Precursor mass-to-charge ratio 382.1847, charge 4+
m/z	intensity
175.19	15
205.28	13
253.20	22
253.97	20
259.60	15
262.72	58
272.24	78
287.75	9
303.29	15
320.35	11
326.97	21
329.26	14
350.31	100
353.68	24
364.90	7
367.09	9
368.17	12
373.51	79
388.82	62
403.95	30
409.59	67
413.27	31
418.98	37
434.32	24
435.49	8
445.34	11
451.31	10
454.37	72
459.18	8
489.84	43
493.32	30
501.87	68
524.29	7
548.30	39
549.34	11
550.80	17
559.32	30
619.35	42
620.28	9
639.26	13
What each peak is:
y2: 272.24
y7^2: 454.37
b7^2: 501.87
y6^2: 388.82
y4^2: 262.72
y8^2: 489.84
b4: 619.35
b3: 548.30
b9^3: 418.98
b8^2: 559.32
b2: 434.32
y1: 175.19
y5: 639.26
y3^2: 205.28
b3 13C: 549.34
y5^2: 320.35
b4 13C: 620.28
b2 13C: 435.49
y4: 524.29
y9^3: 364.90
First choice: [TMT6plex]-FGNAMHDDHPR
Confidence: 99%
Formula: C62[13C]4H97N20[15N]O19S
Precursor error: +0.1 ppm
Backbone bonds with an ion: 9 of 10
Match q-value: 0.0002
From protein: Cullin-associated NEDD8-dissociated protein 1 (PAPYR_1660, A0ABQ8UUC3)
Position in protein: 162-172
Taxon: Paratrimastix pyriformis
Measured neutral mass: 1524.710 Da
Order not shown by the fragments: F1-G2

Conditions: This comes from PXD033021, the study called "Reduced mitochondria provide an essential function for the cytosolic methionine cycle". The origin of the sample is Paratrimastix pyriformis. The sample: material: cells; tmt channels: differential centrifugation subcellular fractions (LOPIT). Digestion protease: trypsin. Instrument: Orbitrap Fusion, CID. Fragment tolerance: 0.5 m/z.